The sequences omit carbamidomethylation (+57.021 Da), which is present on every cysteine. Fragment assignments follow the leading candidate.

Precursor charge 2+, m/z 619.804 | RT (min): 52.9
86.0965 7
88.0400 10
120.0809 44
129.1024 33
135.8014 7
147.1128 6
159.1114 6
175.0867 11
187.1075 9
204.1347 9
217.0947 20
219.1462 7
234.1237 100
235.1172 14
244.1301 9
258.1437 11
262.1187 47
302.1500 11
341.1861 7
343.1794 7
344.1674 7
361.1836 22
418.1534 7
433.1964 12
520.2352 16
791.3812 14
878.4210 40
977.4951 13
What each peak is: 204.13 -> y2 | 433.20 -> y5 | 520.24 -> y6 | 791.38 -> y9 | 878.42 -> y10 | 977.50 -> y11 | 262.12 -> b2 | 361.18 -> b3 | 187.11 -> y2-17 | 343.18 -> b3-18 | 234.12 -> a2 | 244.13 -> internal DK | 258.14 -> internal SGL | 86.10 -> imm L/I | 88.04 -> imm D | 120.08 -> imm F
Candidates:
1. NFVSGLTSGGDKG (prob. 99%)
Modified residues: none
Formula: C52H83N15O20
Calculated monoisotopic mass: 1237.5939 Da
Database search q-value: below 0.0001
Protein: Maltodextrin transport system permease protein MalD (malD, P0A4N3)
Protein positions: 268-280
Protein's organism: Streptococcus pneumoniae
Precursor neutral mass: 1237.593 Da

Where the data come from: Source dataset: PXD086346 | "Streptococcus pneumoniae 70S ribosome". Sample origin: Streptococcus pneumoniae TIGR4. Purified 70S ribosomes were lysed in LDS buffer with nuclease. 20 µg of protein was run partway into a 10% Bis-Tris gel and Coomassie stained. Each lane was cut into three slices and digested with trypsin. LC-MS/MS on a Q Exactive HF. The sample: strain: TIGR4; material: purified 70S ribosome; genotype: wild type; extract: in-gel trypsin digest, three gel slices. The protein sample was treated with trypsin for digestion. Data were collected on Q Exactive HF.